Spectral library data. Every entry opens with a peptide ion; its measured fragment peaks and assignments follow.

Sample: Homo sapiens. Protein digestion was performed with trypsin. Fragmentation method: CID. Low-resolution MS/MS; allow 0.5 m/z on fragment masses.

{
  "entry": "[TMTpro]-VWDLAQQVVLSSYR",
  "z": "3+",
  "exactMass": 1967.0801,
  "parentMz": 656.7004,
  "x": [200.11, 239.13, 257.15, 311.19, 328.21, 338.18, 339.15, 404.34, 409.76, 410.30, 425.28, 426.18, 427.27, 445.32, 445.87, 451.40, 452.35, 467.28, 476.27, 477.23, 494.29, 509.25, 509.76, 512.33, 513.30, 514.28, 517.80, 523.87, 531.33, 531.77, 532.22, 540.28, 540.81, 564.57, 567.25, 572.80, 573.32, 573.80, 574.36, 575.92, 607.22, 608.87, 609.39, 614.30, 621.41, 622.88, 623.40, 623.92, 624.41, 624.92, 625.36, 626.39, 627.24, 632.40, 639.35, 640.38, 644.66, 645.15, 645.89, 647.87, 648.40, 671.76, 672.36, 673.03, 705.49, 706.44, 707.42, 724.46, 725.42, 726.46, 728.42, 728.97, 729.45, 730.00, 763.42, 763.98, 772.44, 772.93, 773.43, 806.50, 807.01, 807.42, 807.88, 818.50, 819.52, 823.53, 824.48, 825.46, 888.47, 888.95, 889.57, 890.58, 891.51, 951.55, 952.52, 1017.59, 1018.59, 1079.70, 1080.57, 1145.67],
  "intensity": [0.021, 0.020, 0.043, 0.025, 0.029, 0.158, 0.035, 0.041, 0.079, 0.038, 0.561, 0.158, 0.025, 0.309, 0.100, 0.030, 0.029, 0.028, 0.087, 0.030, 0.040, 0.147, 0.078, 0.823, 0.226, 0.026, 0.021, 0.022, 0.030, 0.033, 0.021, 0.054, 0.049, 0.042, 0.037, 0.027, 0.429, 0.332, 0.100, 0.021, 0.029, 0.060, 0.051, 0.058, 0.024, 1.000, 0.873, 0.154, 0.058, 0.020, 0.385, 0.142, 0.023, 0.021, 0.131, 0.043, 0.072, 0.207, 0.024, 0.093, 0.046, 0.029, 0.616, 0.866, 0.108, 0.084, 0.032, 0.712, 0.370, 0.059, 0.061, 0.525, 0.616, 0.202, 0.051, 0.062, 0.311, 0.338, 0.149, 0.023, 0.090, 0.104, 0.034, 0.182, 0.074, 0.247, 0.133, 0.027, 0.022, 0.035, 0.245, 0.129, 0.027, 0.118, 0.068, 0.072, 0.057, 0.036, 0.027, 0.021],
  "annotation": ["", "", "", "", "", "y2", "", "b1", "", "", "y3", "y3 M+1", "", "b5^2+", "", "", "", "", "y8^2+", "", "y4-H2O", "", "", "y4", "y4 M+1", "", "", "", "", "", "", "", "", "", "", "", "b7^2+", "", "", "y10^2+", "", "", "", "", "", "b8^2+", "", "", "", "", "y5", "y5 M+1", "", "y11^2+", "", "", "", "", "", "", "", "", "b9^2+", "", "b3", "", "", "y6", "y6 M+1", "", "", "b10^2+", "", "", "", "", "", "b11^2+", "", "", "b12-H2O^2+", "", "", "b4", "b4 M+1", "y7", "y7 M+1", "", "", "", "b5", "b5 M+1", "", "y8", "y8 M+1", "b6", "b6 M+1", "y9", "y9 M+1", "b7"]
}
ID confidence: very high, 99%

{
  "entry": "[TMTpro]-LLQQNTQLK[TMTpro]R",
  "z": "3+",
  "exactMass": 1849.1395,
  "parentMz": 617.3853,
  "x": [230.19, 305.20, 323.19, 334.15, 335.11, 388.22, 390.23, 418.26, 451.26, 501.68, 502.31, 525.22, 531.32, 532.20, 546.42, 556.28, 557.19, 565.40, 573.28, 574.21, 579.33, 580.32, 582.19, 585.23, 585.79, 586.36, 588.25, 590.42, 591.39, 595.00, 595.53, 596.27, 596.90, 597.65, 598.26, 599.30, 600.10, 601.21, 601.51, 601.89, 602.80, 606.42, 607.06, 608.75, 609.14, 611.29, 611.70, 612.08, 632.19, 641.31, 648.69, 659.39, 660.29, 676.37, 697.73, 716.87, 717.32, 717.82, 765.48, 770.16, 771.21, 773.62, 787.45, 809.92, 810.47, 810.97, 811.48, 811.82, 813.36, 824.89, 830.35, 831.45, 837.48, 838.46, 838.94, 839.45, 839.93, 840.40, 840.91, 844.93, 845.44, 846.00, 846.51, 846.98, 847.46, 847.96, 848.47, 848.98, 849.45, 849.88, 850.30, 859.89, 860.46, 860.99, 861.49, 862.01, 862.51, 862.99, 1539.98, 1541.87],
  "intensity": [0.029, 0.023, 0.040, 0.025, 0.025, 0.023, 0.024, 0.105, 0.065, 0.027, 0.036, 0.026, 0.051, 0.054, 0.034, 0.028, 0.029, 0.026, 0.040, 0.054, 0.050, 0.033, 0.049, 0.073, 0.187, 0.062, 0.028, 0.041, 0.040, 0.040, 0.049, 0.073, 0.116, 0.026, 0.040, 0.034, 0.162, 0.042, 0.039, 0.065, 0.055, 0.024, 0.023, 0.067, 0.056, 0.045, 0.075, 0.066, 0.036, 0.024, 0.026, 0.041, 0.046, 0.032, 0.028, 0.086, 0.053, 0.042, 0.027, 0.028, 0.029, 0.030, 0.034, 0.047, 0.025, 0.047, 0.067, 0.032, 0.027, 0.035, 0.023, 0.024, 0.025, 0.051, 0.068, 0.082, 0.068, 0.035, 0.033, 0.112, 0.464, 0.504, 0.259, 0.310, 0.551, 0.779, 1.000, 0.516, 0.164, 0.023, 0.026, 0.025, 0.034, 0.035, 0.055, 0.044, 0.044, 0.033, 0.032, 0.023],
  "annotation": ["", "", "", "", "", "", "a1", "b1", "", "", "", "", "b2", "", "", "", "", "", "", "", "", "", "", "", "", "", "", "", "", "", "", "", "", "", "", "", "", "", "", "", "", "", "", "", "", "", "", "", "", "", "", "b3", "", "", "", "y9^2+", "", "", "", "", "", "", "b4", "", "", "", "", "", "", "", "", "", "", "", "", "", "", "", "", "", "", "", "", "", "", "", "y4", "", "", "", "", "", "", "", "", "", "", "", "", ""]
}
ID confidence: very high, 98%

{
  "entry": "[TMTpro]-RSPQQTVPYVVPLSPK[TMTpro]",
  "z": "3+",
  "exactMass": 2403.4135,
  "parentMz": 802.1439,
  "x": [360.17, 423.23, 447.19, 448.24, 451.23, 459.24, 501.64, 529.30, 537.23, 548.41, 549.34, 550.73, 551.25, 551.83, 608.15, 609.25, 617.29, 635.43, 652.42, 681.32, 681.82, 688.77, 689.20, 706.44, 707.49, 708.40, 710.28, 713.32, 714.61, 716.95, 717.40, 729.61, 730.87, 731.40, 732.36, 748.46, 750.24, 757.43, 760.46, 762.00, 762.39, 766.37, 768.04, 769.40, 770.35, 771.80, 772.89, 774.47, 775.41, 776.12, 776.92, 777.38, 779.84, 780.38, 780.92, 781.54, 782.23, 783.86, 784.42, 785.28, 785.82, 786.68, 788.04, 789.03, 790.38, 791.00, 792.96, 793.90, 794.74, 844.51, 845.55, 846.55, 849.34, 859.90, 885.54, 885.96, 886.86, 888.30, 897.50, 920.02, 928.99, 929.51, 943.56, 944.57, 945.60, 977.48, 983.06, 1036.50, 1043.56, 1088.66, 1101.57, 1102.57, 1124.06, 1124.61, 1125.02, 1125.55, 1303.80, 1304.88, 1559.88, 1560.92],
  "intensity": [0.035, 0.060, 0.039, 0.094, 0.090, 0.030, 0.037, 0.038, 0.039, 0.393, 0.046, 0.026, 0.218, 0.056, 0.026, 0.027, 0.027, 0.171, 0.033, 0.080, 0.043, 0.026, 0.033, 0.033, 0.046, 0.034, 0.054, 0.033, 0.034, 0.045, 0.028, 0.030, 0.393, 0.189, 0.038, 0.076, 0.028, 0.028, 0.026, 0.056, 0.054, 0.031, 0.032, 0.037, 0.063, 0.027, 0.037, 0.026, 0.176, 0.032, 0.033, 0.052, 0.063, 1.000, 0.616, 0.146, 0.061, 0.049, 0.173, 0.055, 0.028, 0.043, 0.030, 0.030, 0.045, 0.123, 0.076, 0.028, 0.026, 0.045, 0.775, 0.243, 0.032, 0.029, 0.076, 0.056, 0.030, 0.026, 0.027, 0.046, 0.180, 0.117, 0.033, 0.054, 0.036, 0.051, 0.027, 0.028, 0.034, 0.030, 0.183, 0.043, 0.040, 0.047, 0.049, 0.057, 0.090, 0.026, 0.120, 0.066],
  "annotation": ["", "", "", "", "y1 or b5^2+", "", "", "", "", "y2", "y2 M+1", "", "b7^2+", "", "", "", "", "y3", "y9^2+", "", "", "", "", "", "", "", "", "", "", "", "", "", "b10^2+", "", "", "y4", "", "", "", "", "", "", "", "", "", "", "", "", "", "", "", "", "", "b11^2+", "", "", "", "", "", "", "", "", "", "", "", "", "", "", "", "", "y5", "y5 M+1", "", "", "b13^2+", "", "", "", "", "", "y14^2+ or b14^2+", "", "", "y6", "y6 M+1", "", "", "", "", "", "b7", "b7 M+1", "", "", "", "", "y9", "y9 M+1", "b11", "b11 M+1"]
}
ID confidence: very high, 99%

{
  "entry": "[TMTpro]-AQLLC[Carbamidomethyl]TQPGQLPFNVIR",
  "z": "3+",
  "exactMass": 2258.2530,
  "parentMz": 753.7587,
  "x": [281.12, 283.19, 288.27, 309.25, 365.72, 366.23, 372.20, 376.23, 387.30, 390.14, 396.20, 400.28, 441.76, 442.29, 445.76, 446.40, 450.19, 450.77, 451.34, 496.28, 496.81, 501.30, 503.21, 504.35, 505.81, 506.32, 550.47, 551.34, 551.84, 552.31, 560.31, 560.78, 562.25, 562.82, 570.85, 571.35, 571.94, 608.80, 617.43, 618.46, 628.35, 629.42, 634.89, 635.37, 650.33, 685.35, 685.92, 696.09, 701.35, 701.80, 703.43, 710.75, 711.32, 711.88, 712.40, 717.35, 717.72, 718.19, 727.43, 729.44, 730.51, 731.50, 732.45, 732.98, 733.43, 736.37, 737.40, 742.02, 742.39, 742.71, 745.46, 746.46, 747.50, 790.90, 799.46, 858.58, 859.57, 890.57, 891.49, 986.56, 987.06, 987.66, 991.57, 992.53, 1043.07, 1043.64, 1044.13, 1044.63, 1101.67, 1102.62, 1119.63, 1120.05, 1120.62, 1121.61, 1123.64, 1124.65, 1140.70, 1141.65, 1142.68, 1514.94],
  "intensity": [0.034, 0.175, 0.085, 0.032, 0.212, 0.080, 0.041, 0.037, 0.046, 0.112, 0.082, 0.058, 0.098, 0.040, 0.094, 0.044, 0.051, 0.166, 0.166, 0.096, 0.035, 0.038, 0.041, 0.130, 0.145, 0.107, 0.034, 0.160, 0.084, 0.053, 0.128, 0.051, 0.046, 0.042, 0.833, 0.753, 0.238, 0.041, 0.438, 0.109, 0.047, 0.044, 0.069, 0.040, 0.038, 0.063, 0.056, 0.049, 0.050, 0.065, 0.034, 0.067, 0.059, 0.046, 0.034, 0.078, 0.163, 0.109, 0.037, 0.041, 0.650, 0.215, 0.051, 0.052, 0.067, 0.166, 0.050, 0.070, 0.060, 0.050, 0.944, 0.396, 0.065, 0.059, 0.039, 0.307, 0.140, 0.308, 0.121, 0.229, 0.266, 0.212, 0.107, 0.057, 0.063, 0.134, 0.087, 0.053, 0.049, 0.036, 0.841, 0.091, 0.540, 0.179, 0.057, 0.040, 1.000, 0.781, 0.194, 0.032],
  "annotation": ["", "", "y2", "", "", "", "", "b1", "y3", "", "", "", "", "", "b5^2+", "", "", "", "", "b6^2+", "", "y4", "", "b2", "", "", "", "", "", "", "b7^2+", "", "", "", "y10^2+", "", "", "", "b3", "b3 M+1", "b9-H2O^2+", "", "y11^2+", "", "", "y12^2+", "", "", "", "", "", "", "", "", "", "", "", "", "y6-H2O", "", "b4", "b4 M+1", "", "", "", "", "", "", "", "", "y6", "y6 M+1", "", "", "", "y7", "y7 M+1", "b5", "b5 M+1", "y8 or b15^2+", "", "", "b6", "b6 M+1", "b16^2+", "y9", "", "", "b7-H2O", "", "b7", "", "", "", "y10-NH3", "y10-NH3 M+1", "y10", "y10 M+1", "", "b11"]
}
ID confidence: very high, 99%

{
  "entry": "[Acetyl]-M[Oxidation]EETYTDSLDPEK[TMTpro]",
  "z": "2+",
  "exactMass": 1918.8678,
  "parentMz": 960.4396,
  "x": [342.12, 360.16, 448.13, 451.34, 454.14, 531.21, 532.16, 549.19, 567.20, 580.38, 659.40, 676.46, 677.45, 678.43, 694.25, 695.25, 712.24, 713.31, 727.87, 774.40, 791.48, 792.09, 792.51, 793.50, 795.31, 796.30, 813.33, 814.26, 865.86, 866.45, 905.55, 906.55, 910.29, 911.29, 928.36, 929.29, 942.52, 943.46, 951.40, 979.41, 992.59, 993.63, 997.36, 998.36, 1015.39, 1016.34, 1054.37, 1089.61, 1092.46, 1107.62, 1108.59, 1109.86, 1110.45, 1111.41, 1112.43, 1128.40, 1129.33, 1190.64, 1208.65, 1209.59, 1225.44, 1226.46, 1243.43, 1244.45, 1334.62, 1335.68, 1336.72, 1371.70, 1451.49, 1469.54, 1472.77],
  "intensity": [0.027, 0.015, 0.014, 0.082, 0.014, 0.067, 0.011, 0.045, 0.019, 0.018, 0.023, 0.039, 1.000, 0.142, 0.213, 0.053, 0.120, 0.025, 0.010, 0.012, 0.023, 0.011, 0.640, 0.115, 0.046, 0.024, 0.103, 0.019, 0.026, 0.016, 0.078, 0.022, 0.047, 0.016, 0.079, 0.025, 0.074, 0.017, 0.012, 0.012, 0.086, 0.026, 0.092, 0.022, 0.120, 0.030, 0.016, 0.013, 0.019, 0.080, 0.028, 0.057, 0.469, 0.158, 0.014, 0.091, 0.031, 0.020, 0.119, 0.032, 0.071, 0.026, 0.048, 0.022, 0.025, 0.071, 0.012, 0.031, 0.010, 0.011, 0.014],
  "annotation": ["", "", "b3", "y1", "", "b4-H2O", "b4-H2O M+1", "b4", "", "y2", "y3-H2O", "", "y3", "y3 M+1", "b5-H2O", "", "b5", "b5 M+1", "", "", "", "", "y4", "y4 M+1", "b6-H2O", "b6-H2O M+1", "b6", "b6 M+1", "y12^2+", "", "y5", "y5 M+1", "b7-H2O", "b7-H2O M+1", "b7", "b7 M+1", "", "", "", "", "y6", "y6 M+1", "b8-H2O", "b8-H2O M+1", "b8", "b8 M+1", "", "y7-H2O", "", "y7", "y7 M+1", "", "b9-H2O", "b9-H2O M+1", "", "b9", "b9 M+1", "y8-H2O", "y8", "y8 M+1", "b10-H2O", "b10-H2O M+1", "b10", "b10 M+1", "", "", "", "y9", "", "b12", ""]
}
ID confidence: very high, 99%

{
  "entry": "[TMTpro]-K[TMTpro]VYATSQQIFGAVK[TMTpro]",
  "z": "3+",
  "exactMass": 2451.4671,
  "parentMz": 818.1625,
  "x": [389.27, 418.31, 451.32, 452.20, 508.32, 531.25, 550.40, 586.27, 621.40, 647.35, 648.36, 668.32, 674.26, 678.43, 679.21, 693.87, 694.48, 696.35, 697.43, 702.37, 719.63, 735.09, 738.62, 743.84, 744.28, 756.31, 757.29, 757.91, 758.49, 759.24, 760.32, 772.26, 774.51, 775.37, 782.25, 784.42, 785.48, 785.82, 786.35, 786.94, 787.42, 791.37, 792.48, 793.61, 795.77, 796.45, 797.26, 798.08, 798.84, 799.76, 800.44, 801.15, 801.57, 802.21, 803.00, 803.52, 805.52, 806.01, 806.43, 807.02, 809.35, 825.48, 826.51, 831.50, 887.99, 888.49, 910.24, 916.43, 916.97, 917.52, 922.99, 938.62, 939.56, 952.08, 952.60, 961.36, 988.43, 999.66, 1001.66, 1002.20, 1039.32, 1060.65, 1066.60, 1146.66, 1147.16, 1148.17, 1148.64, 1149.18, 1149.69, 1217.62, 1218.61, 1473.72, 1474.87, 1475.84, 1476.81, 1477.83, 1478.87, 1479.82, 1480.82, 1481.92],
  "intensity": [0.083, 0.124, 0.407, 0.075, 0.077, 0.069, 0.328, 0.091, 0.207, 0.084, 0.108, 0.104, 0.068, 0.513, 0.147, 0.153, 0.156, 0.095, 0.085, 0.167, 0.068, 0.098, 0.162, 0.126, 0.118, 0.080, 0.079, 1.000, 0.620, 0.135, 0.106, 0.083, 0.083, 0.092, 0.158, 0.076, 0.118, 0.073, 0.453, 0.135, 0.104, 0.089, 0.156, 0.131, 0.079, 0.106, 0.086, 0.163, 0.178, 0.071, 0.902, 0.067, 0.125, 0.115, 0.087, 0.142, 0.201, 0.331, 0.218, 0.165, 0.629, 0.259, 0.099, 0.080, 0.471, 0.166, 0.078, 0.265, 0.129, 0.078, 0.108, 0.223, 0.119, 0.400, 0.234, 0.067, 0.106, 0.069, 0.388, 0.148, 0.076, 0.071, 0.089, 0.117, 0.068, 0.078, 0.126, 0.195, 0.165, 0.081, 0.086, 0.078, 0.189, 0.131, 0.088, 0.161, 0.275, 0.315, 0.278, 0.128],
  "annotation": ["", "", "y1", "y1 M+1", "", "", "y2", "", "y3", "", "", "", "", "y4", "", "b7^2+", "", "", "", "", "", "", "", "", "", "", "", "b8^2+", "", "", "", "", "", "", "", "", "", "", "", "", "", "", "", "", "", "", "", "", "", "", "", "", "", "", "", "", "b9-H2O^2+", "", "", "", "y12^2+", "y5", "y5 M+1", "", "b10^2+", "", "", "", "", "", "", "y6", "y6 M+1", "b12^2+", "", "", "", "b3", "b13^2+", "", "", "", "y7", "", "", "", "", "", "", "", "", "", "", "", "", "", "", "", "", ""]
}
ID confidence: very high, 99%